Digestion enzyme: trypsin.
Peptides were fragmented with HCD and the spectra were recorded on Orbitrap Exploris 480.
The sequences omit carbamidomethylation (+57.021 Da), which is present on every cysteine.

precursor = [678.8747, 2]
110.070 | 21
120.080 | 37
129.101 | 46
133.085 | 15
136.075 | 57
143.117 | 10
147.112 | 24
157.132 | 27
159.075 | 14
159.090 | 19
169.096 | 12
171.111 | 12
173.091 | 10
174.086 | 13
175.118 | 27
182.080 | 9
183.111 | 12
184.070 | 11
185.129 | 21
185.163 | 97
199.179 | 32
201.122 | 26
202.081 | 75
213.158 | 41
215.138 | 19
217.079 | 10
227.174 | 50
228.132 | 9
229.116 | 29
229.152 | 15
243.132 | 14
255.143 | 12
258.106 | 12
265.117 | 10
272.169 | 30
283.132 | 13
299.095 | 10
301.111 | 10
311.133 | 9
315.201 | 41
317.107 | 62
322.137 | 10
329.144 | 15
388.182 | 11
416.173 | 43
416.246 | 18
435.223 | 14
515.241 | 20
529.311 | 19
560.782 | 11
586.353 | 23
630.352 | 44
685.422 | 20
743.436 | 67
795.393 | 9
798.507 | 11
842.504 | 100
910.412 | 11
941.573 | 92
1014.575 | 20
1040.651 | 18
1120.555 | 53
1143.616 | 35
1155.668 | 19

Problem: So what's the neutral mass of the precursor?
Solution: The expression (m/z − 1.00728) × 2 evaluates to 1355.735 Da.

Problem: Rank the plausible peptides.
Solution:
1) NSDVVVITSGIPR	0.99

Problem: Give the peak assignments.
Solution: 175.12 (y1); 272.17 (y2); 529.31 (y5); 630.35 (y6); 743.44 (y7); 842.50 (y8); 941.57 (y9); 1040.65 (y10); 1155.67 (y11); 202.08 (b2); 317.11 (b3); 416.17 (b4); 515.24 (b5); 255.14 (y2-NH3); 184.07 (b2-H2O); 299.10 (b3-H2O); 174.09 (a2); 388.18 (a4)

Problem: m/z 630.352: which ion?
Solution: m/z 630.352: y6, the last 6 residues (TSGIPR), charge 1+.

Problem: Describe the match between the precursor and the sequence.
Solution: Calc. m/z 678.8777, error -4.4 ppm.

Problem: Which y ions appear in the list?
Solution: y1, y2, y5, y6, y7, y8, y9, y10 and y11.

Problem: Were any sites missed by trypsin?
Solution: There are none.